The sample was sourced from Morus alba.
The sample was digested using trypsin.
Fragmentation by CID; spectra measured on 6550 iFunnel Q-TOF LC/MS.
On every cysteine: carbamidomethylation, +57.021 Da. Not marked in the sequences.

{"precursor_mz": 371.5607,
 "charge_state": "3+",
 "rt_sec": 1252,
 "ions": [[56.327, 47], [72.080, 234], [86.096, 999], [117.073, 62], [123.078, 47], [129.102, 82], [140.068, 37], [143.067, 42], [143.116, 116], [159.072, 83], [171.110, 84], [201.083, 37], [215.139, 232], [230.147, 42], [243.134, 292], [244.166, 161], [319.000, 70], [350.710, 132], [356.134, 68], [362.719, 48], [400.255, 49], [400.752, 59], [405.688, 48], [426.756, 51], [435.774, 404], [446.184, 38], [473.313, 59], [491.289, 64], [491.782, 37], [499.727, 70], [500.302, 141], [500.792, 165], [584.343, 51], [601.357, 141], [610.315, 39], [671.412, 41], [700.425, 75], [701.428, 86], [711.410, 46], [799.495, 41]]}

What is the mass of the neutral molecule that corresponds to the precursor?
With 1.00728 as the proton mass, (m/z − 1.00728) × 3 = 1111.660 Da.

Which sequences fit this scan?
IEAVVQTKPK
Confidence: 0.99
Other candidates: none

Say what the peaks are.
imm(V): 72.080
imm(L/I): 86.096
y1-H2O: 129.102
a2: 215.139
TK internal: 230.147
b2: 243.134
y2: 244.166
y7 2+: 400.255
y8 2+: 435.774
y4: 473.313
y9-H2O 2+: 491.289
y9-NH3 2+: 491.782
y9 2+: 500.302
y5-NH3: 584.343
y5: 601.357
y6: 700.425
y7: 799.495

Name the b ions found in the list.
b2.

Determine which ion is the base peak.
The ion observed at m/z 86.096 is imm(L/I). It represents the immonium ion of leucine or isoleucine.

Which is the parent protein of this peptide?
Probable voltage-gated potassium channel subunit beta (L484_017907, W9R938, Morus notabilis), residues 313 to 322; the same sequence is also encoded elsewhere (other genes: 1).

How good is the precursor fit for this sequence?
With a calculated m/z of 371.5606, the error comes to +0.1 ppm.